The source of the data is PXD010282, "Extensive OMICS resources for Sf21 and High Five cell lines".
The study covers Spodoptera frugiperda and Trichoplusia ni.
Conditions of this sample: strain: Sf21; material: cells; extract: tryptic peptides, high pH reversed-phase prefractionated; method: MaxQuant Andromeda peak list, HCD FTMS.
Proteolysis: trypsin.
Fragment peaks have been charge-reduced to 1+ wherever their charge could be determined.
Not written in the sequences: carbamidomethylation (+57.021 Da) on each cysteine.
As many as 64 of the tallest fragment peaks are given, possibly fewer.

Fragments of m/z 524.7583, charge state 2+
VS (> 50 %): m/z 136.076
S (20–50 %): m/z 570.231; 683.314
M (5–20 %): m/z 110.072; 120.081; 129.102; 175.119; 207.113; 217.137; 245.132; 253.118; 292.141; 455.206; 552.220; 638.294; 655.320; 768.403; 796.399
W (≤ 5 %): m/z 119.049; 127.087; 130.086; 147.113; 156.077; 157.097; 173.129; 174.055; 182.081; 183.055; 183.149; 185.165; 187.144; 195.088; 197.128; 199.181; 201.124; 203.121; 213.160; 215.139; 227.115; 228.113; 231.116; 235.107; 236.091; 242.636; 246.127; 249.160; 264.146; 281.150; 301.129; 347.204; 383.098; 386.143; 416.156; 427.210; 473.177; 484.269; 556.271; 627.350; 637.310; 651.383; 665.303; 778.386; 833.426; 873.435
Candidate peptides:
* PGHYDILYA (0.98)
Molecular formula: C50H69N11O14; Mass error: -0.5 ppm; Intensity explained: 65%; Bond coverage: 5 of 8; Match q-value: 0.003; Neutral mass: 1047.502 Da
Ion assignments:
- 110.072: Imm-H
- 127.087: a2
- 136.076: Imm-Y
- 195.088: internal GH
- 235.107: y2-H2O
- 253.118: y2
- 264.146: a3
- 292.141: b3
- 301.129: internal HY
- 416.156: internal HYD
- 427.210: a4
- 455.206: b4
- 473.177: internal GHYD
- 552.220: b5-H2O
- 570.231: b5
- 655.320: a6
- 665.303: b6-H2O
- 683.314: b6
- 768.403: a7
- 778.386: b7-H2O
- 796.399: b7